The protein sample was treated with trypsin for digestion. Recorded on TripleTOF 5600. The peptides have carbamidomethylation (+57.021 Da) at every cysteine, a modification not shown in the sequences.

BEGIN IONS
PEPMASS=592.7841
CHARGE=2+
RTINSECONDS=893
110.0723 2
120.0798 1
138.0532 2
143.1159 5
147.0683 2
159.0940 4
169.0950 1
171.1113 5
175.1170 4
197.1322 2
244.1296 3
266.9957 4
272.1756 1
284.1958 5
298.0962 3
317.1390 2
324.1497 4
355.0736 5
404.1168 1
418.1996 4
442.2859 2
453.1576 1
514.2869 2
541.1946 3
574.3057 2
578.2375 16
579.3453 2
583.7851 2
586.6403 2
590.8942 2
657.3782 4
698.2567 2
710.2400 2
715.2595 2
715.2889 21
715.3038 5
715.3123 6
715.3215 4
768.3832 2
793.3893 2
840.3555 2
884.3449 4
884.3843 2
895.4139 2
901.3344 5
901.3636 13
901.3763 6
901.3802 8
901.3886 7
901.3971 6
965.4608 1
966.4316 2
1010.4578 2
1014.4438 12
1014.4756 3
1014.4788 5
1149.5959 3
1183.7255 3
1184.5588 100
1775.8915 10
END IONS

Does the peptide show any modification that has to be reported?
Modifications to report: none.

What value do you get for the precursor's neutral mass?
In daltons, 1183.554, from (m/z − 1.00728) × 2.

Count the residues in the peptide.
A total of 9 residues.

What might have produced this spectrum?
* AVLWHCQDR (high)

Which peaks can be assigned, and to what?
110.07 is H immonium, 143.12 is a2, 159.09 is W immonium, 171.11 is b2, 175.12 is y1, 284.20 is b3, 404.12 is CQD internal, 418.20 is y3, 578.24 is y4, 583.79 is precursor-H2O^2+, 698.26 is y5-NH3, 715.29 is y5, 884.34 is y6-NH3, 895.41 is b7, 901.38 is y6, 1010.46 is b8, 1014.44 is y7, 1184.56 is precursor

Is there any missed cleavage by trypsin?
Zero missed sites.